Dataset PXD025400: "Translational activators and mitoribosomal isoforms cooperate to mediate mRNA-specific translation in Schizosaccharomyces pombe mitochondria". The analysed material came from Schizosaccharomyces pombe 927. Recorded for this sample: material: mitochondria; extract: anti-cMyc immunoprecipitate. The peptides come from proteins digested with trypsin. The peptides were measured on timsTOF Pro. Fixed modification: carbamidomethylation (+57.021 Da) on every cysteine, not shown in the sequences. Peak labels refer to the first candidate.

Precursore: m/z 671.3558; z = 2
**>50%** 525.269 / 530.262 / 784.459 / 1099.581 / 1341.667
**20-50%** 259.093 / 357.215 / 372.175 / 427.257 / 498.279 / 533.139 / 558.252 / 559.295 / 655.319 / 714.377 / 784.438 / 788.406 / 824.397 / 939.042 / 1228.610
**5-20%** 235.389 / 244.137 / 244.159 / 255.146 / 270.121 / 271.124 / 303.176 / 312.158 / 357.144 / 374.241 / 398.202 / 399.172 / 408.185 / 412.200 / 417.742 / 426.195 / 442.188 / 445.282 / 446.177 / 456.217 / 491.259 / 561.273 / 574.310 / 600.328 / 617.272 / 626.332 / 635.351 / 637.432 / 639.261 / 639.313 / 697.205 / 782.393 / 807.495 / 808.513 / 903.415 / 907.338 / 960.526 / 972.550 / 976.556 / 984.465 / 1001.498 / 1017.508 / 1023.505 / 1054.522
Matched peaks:
mz,ion
374.241,y3
445.282,y4
574.310,y5
784.459,y7
1099.581,y9
1228.610,y10
372.175,b3
558.252,b4
357.215,y3-NH3
530.262,a4
426.195,int. PEAQ
525.269,int. PEAQV
Proposed sequence: IEEWLPEAQVK (99%)
Mods: none
Formula: C62H96N14O19
Calculated monoisotopic mass: 1340.6976 Da
Mass error: -0.4 ppm
Share of listed intensity explained: 32%
Backbone bonds with an ion: 7 of 10
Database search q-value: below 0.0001
Protein match: Mitochondrial metalloendopeptidase OMA1 (oma1, Q9P7G4)
Residues: 305-315
Organism: Schizosaccharomyces pombe
Neutral mass: 1340.697 Da
Order taken from the database: L5-P6, Q9-K11